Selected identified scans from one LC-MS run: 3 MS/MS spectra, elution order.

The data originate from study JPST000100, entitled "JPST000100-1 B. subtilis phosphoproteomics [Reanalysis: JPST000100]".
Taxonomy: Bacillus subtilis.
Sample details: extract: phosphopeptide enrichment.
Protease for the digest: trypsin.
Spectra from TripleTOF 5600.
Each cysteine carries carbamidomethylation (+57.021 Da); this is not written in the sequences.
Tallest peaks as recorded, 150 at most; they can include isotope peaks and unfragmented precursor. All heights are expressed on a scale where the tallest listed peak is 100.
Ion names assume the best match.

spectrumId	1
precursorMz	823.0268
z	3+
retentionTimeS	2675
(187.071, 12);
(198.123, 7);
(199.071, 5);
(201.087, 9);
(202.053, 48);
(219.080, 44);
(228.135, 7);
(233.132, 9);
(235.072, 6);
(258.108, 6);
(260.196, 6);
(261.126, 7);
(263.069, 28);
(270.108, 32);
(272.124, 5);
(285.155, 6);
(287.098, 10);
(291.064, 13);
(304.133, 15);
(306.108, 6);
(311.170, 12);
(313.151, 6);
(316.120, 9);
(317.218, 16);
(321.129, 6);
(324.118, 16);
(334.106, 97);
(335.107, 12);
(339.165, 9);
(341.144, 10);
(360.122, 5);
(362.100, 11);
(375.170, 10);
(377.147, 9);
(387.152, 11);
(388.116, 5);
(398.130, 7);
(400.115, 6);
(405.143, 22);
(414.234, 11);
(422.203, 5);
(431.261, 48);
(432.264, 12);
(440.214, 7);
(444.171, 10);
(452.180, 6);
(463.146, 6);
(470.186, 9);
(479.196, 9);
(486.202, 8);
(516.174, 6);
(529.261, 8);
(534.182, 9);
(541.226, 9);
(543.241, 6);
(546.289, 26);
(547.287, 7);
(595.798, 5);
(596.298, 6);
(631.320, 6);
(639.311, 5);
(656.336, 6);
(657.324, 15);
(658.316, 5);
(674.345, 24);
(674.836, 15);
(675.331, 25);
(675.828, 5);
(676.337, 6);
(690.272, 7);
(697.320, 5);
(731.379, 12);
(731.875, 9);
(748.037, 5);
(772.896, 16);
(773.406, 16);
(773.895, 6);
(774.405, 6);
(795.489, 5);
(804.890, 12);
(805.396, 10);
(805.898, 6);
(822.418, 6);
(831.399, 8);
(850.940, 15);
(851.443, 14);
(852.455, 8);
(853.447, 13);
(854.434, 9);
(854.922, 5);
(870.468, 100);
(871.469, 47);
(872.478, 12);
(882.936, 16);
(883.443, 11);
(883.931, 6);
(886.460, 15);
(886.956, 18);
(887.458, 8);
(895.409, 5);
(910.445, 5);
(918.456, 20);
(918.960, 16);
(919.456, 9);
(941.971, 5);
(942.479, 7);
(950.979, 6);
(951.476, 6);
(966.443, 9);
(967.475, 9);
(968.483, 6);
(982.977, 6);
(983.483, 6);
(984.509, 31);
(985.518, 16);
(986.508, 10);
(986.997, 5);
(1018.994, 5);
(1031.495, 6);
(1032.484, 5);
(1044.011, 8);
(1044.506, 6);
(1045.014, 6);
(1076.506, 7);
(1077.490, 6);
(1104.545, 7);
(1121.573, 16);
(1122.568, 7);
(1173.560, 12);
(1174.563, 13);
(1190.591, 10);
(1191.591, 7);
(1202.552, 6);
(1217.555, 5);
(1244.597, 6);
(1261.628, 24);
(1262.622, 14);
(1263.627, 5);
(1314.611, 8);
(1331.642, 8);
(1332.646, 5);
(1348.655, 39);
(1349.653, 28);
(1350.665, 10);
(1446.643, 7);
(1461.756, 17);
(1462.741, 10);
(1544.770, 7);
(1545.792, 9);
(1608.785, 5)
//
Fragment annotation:
- y2+, 260.196
- y3+, 317.218
- y4+, 431.261
- y5+, 546.289
- y6+, 674.345
- y8+, 870.468
- y9+, 984.509
- y10+, 1121.573
- y13+, 1446.643
- b2+, 219.080
- b3+, 334.106
- b4+, 405.143
- b5+, 534.182
- y4-NH3+, 414.234
- y5-NH3+, 529.261
- y6-H2O+, 656.336
- y6-NH3+, 657.324
- y8-NH3+, 853.447
- y9-NH3+, 967.475
- y10-NH3+, 1104.545
- y11-H3PO4+, 1190.591
- y11-H3PO4++, 595.798
- y12-H3PO4+, 1261.628
- y12-H3PO4++, 631.320
- y13-H3PO4+, 1348.655
- y13-H3PO4++, 674.836
- y14-H3PO4+, 1461.756
- y14-H3PO4++, 731.379
- y15-H3PO4+, 1608.785
- y15-H3PO4++, 804.890
- y16-H3PO4++, 854.434
- y17-H3PO4++, 882.936
- y18-H3PO4++, 918.456
- y19-H3PO4++, 982.977
- b3-CH4SO+, 270.108
- b4-CH4SO+, 341.144
- b5-CH4SO+, 470.186
- b5-H2O+, 516.174
- b6-CH4SO+, 541.226
- b8-CH4SO+, 697.320
- a3+, 306.108
- a4+, 377.147
- DA internal, 187.071
- AE internal, 201.087
- VQ internal, 228.135
- M(ox)I-CO internal, 233.132
- M(ox)D-CO internal, 235.072
- EAG internal, 258.108
- M(ox)I internal, 261.126
- M(ox)D internal, 263.069
- AEA internal, 272.124
- NGI internal, 285.155
- DNG internal, 287.098
- GVM(ox) internal, 304.133
- NPV internal, 311.170
- AGVM(ox) internal, 375.170
- DAEA internal, 387.152
- PVQD internal, 440.214
- M(ox)DAE internal, 463.146
- b3+ isotope, 335.107
- y4+ isotope, 432.264
- y5+ isotope, 547.287
- y11-H3PO4++ isotope, 596.298
- y13-H3PO4++ isotope, 675.331
- y13-H3PO4++ 2nd isotope, 675.828
- y14-H3PO4++ isotope, 731.875
- y15-H3PO4++ isotope, 805.396
- y15-H3PO4++ 2nd isotope, 805.898
- y8+ isotope, 871.469
- y8+ 2nd isotope, 872.478
- y17-H3PO4++ isotope, 883.443
- y18-H3PO4++ isotope, 918.960
- y18-H3PO4++ 2nd isotope, 919.456
- y9-NH3+ isotope, 968.483
- y19-H3PO4++ isotope, 983.483
- y9+ isotope, 985.518
- y10+ isotope, 1122.568
- y11-H3PO4+ isotope, 1191.591
- y12-H3PO4+ isotope, 1262.622
- y12-H3PO4+ 2nd isotope, 1263.627
- y13-H3PO4+ isotope, 1349.653
- y13-H3PO4+ 2nd isotope, 1350.665
Candidate: AM(ox)DAEAGVM(ox)ISAS(ph)HNPVQDNGIK
Probability: 95%
Could also be: n/a
Explained intensity: 69%

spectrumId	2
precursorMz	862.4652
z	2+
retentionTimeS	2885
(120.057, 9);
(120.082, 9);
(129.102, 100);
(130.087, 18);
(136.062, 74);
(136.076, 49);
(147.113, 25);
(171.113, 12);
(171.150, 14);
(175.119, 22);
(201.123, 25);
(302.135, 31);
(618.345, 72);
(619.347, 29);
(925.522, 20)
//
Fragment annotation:
- y1+, 147.113
- y6+, 618.345
- y9+, 925.522
- b3+, 302.135
- y1-H2O+, 129.102
- y1-NH3+, 130.087
- y6+ isotope, 619.347
Candidate: VSDIAEALAVHPSSVTK
Probability: 90%
Could also be: n/a
Explained intensity: 58%

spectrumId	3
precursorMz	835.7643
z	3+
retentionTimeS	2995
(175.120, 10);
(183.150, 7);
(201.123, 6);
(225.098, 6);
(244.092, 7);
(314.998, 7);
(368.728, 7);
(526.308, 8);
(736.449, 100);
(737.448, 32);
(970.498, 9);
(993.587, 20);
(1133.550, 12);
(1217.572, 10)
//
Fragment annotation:
- y1+, 175.120
- y4+, 526.308
- y6+, 736.449
- y6++, 368.728
- y9+, 993.587
- b10+, 970.498
- TV internal, 201.123
- GAD internal, 244.092
- y6+ isotope, 737.448
Candidate: LGGADIARSEYYSEGTVPLHTLR
Probability: 90%
Could also be: n/a
Explained intensity: 83%